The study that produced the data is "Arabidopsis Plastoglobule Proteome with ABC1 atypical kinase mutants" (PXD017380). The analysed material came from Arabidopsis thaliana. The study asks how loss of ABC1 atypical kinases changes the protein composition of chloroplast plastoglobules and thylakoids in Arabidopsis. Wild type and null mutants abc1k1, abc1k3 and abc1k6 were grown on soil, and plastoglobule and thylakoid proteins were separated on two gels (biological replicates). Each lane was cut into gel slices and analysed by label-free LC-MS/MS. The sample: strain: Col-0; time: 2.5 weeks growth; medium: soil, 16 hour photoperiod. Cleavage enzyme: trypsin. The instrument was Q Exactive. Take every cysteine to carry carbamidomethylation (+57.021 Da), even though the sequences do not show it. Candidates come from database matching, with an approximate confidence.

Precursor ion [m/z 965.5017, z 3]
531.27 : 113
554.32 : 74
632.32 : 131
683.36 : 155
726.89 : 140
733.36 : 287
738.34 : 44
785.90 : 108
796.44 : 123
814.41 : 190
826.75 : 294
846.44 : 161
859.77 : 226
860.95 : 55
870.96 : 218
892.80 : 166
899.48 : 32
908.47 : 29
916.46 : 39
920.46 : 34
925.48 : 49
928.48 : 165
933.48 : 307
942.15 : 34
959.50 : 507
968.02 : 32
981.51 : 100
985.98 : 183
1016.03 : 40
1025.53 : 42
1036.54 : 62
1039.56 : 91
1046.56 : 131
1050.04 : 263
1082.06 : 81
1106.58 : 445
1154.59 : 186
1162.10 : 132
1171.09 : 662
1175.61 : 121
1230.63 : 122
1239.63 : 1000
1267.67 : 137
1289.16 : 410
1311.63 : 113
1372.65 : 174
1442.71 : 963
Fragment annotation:
y6: 531.27
y7: 632.32
y8: 733.36
y9: 846.44
y10: 933.48
y11: 1046.56
y12: 1175.61
y15: 1442.71
y16++: 785.90
y17++: 814.41
y18++: 870.96
y19++: 928.48
y20++: 985.98
y21++: 1050.04
y22++: 1106.58
y23++: 1171.09
y24++: 1239.63
y25++: 1289.16
y25+++: 859.77
y26+++: 892.80
b5: 554.32
b6: 683.36
b7: 796.44
b9: 1039.56
b10: 1154.59
b11: 1267.67
b13++: 726.89
b18++: 981.51
y10-NH3: 916.46
y13-NH3: 1311.63
y23-H2O++: 1162.10
y24-H2O++: 1230.63
b19-H2O++: 1016.03
prec-H2O+++: 959.50
Interpretation: AFVVHELKDDLGKGGH[+15.9949]ELSLTTGNAGGR
Est. probability: 70%